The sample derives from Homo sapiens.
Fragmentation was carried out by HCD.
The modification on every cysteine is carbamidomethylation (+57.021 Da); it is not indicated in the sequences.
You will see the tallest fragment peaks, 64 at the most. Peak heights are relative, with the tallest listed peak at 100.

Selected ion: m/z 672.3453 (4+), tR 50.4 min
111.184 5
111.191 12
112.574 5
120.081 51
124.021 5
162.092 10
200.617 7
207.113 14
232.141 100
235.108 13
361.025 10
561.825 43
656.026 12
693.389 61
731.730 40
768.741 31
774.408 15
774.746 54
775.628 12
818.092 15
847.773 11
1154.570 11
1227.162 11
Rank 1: FSMQDLTLIRDEDALPLQRPDGR (good, 90%)
Modified residues: none
Molecular formula: C115H188N34O38S
Mass error: -0.9 ppm
Matched intensity: 64%
From protein: Receptor expression-enhancing protein 2 (REEP2, Q9BRK0)
Protein positions: 149-171
Precursor neutral mass: 2685.352 Da
Residues the ladder does not order: F1-S2, L6-D13, A14-D21, G22-R23
Annotation:
111.184 5 none
111.191 12 none
112.574 5 none
120.081 51 F immonium
124.021 5 none
162.092 10 none
200.617 7 none
207.113 14 a2
232.141 100 y2
235.108 13 b2
361.025 10 none
561.825 43 y10++
656.026 12 none
693.389 61 y18+++
731.730 40 y19+++
768.741 31 none
774.408 15 y20+++
774.746 54 none
775.628 12 none
818.092 15 y21+++
847.773 11 none
1154.570 11 none
1227.162 11 none